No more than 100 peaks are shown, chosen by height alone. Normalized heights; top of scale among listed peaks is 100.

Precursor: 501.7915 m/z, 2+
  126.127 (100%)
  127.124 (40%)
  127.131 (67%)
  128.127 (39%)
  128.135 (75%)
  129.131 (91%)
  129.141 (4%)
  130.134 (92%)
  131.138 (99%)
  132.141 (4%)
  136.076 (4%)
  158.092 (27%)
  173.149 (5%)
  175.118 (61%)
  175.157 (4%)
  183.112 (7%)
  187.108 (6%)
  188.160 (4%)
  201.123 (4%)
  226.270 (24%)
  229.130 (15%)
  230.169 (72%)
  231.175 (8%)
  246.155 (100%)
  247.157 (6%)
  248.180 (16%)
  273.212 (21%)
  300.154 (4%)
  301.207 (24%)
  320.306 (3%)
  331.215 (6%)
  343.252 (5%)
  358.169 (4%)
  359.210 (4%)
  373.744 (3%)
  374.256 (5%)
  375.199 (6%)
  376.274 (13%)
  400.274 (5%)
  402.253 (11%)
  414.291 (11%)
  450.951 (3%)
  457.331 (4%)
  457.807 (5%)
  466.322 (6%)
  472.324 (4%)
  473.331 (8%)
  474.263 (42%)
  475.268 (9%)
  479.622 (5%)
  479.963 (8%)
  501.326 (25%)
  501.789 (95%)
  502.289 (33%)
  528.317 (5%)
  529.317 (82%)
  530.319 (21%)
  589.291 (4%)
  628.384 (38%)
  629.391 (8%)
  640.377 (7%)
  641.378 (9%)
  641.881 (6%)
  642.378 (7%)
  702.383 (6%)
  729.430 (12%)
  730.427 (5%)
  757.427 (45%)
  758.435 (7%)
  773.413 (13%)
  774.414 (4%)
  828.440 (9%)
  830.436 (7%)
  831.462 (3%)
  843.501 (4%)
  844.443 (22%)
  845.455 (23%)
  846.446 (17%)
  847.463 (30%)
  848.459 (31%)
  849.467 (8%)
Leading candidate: (+229.16)-ALDVEAR
Match confidence: 0.99
Molecular formula: C40[13C]4H76N11[15N]O14; Calculated mass: 1001.5708 Da; Error: -2.4 ppm; Share of listed intensity explained: 77%; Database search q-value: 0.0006; Protein match: Centriolar coiled-coil protein of 110 kDa (CCP110, O43303); Species: Homo sapiens; Order not fixed by the main ion series: none
What each peak is:
126.127	reporter
127.124	reporter
127.131	reporter
128.127	reporter
128.135	reporter
129.131	reporter
129.141	reporter
130.134	reporter
131.138	reporter
132.141	reporter M+1
158.092	y1-NH3
175.118	y1
229.130	y2-NH3
230.169	whole tag
231.175	whole tag M+1
246.155	y2
247.157	y2 M+1
273.212	a1
300.154	VEA internal
301.207	b1
358.169	y3-NH3
375.199	y3
414.291	b2
474.263	y4
475.268	y4 M+1
501.789	precursor++
502.289	precursor++ M+1
529.317	b3
530.319	b3 M+1
589.291	y5
628.384	b4
629.391	b4 M+1
729.430	a5
730.427	a5 M+1
757.427	b5
758.435	b5 M+1

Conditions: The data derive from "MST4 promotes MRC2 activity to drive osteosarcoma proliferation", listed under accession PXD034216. The sample was taken from Homo sapiens. Cleaved with trypsin. For these measurements the instrument was Orbitrap Fusion and fragmentation was done by HCD.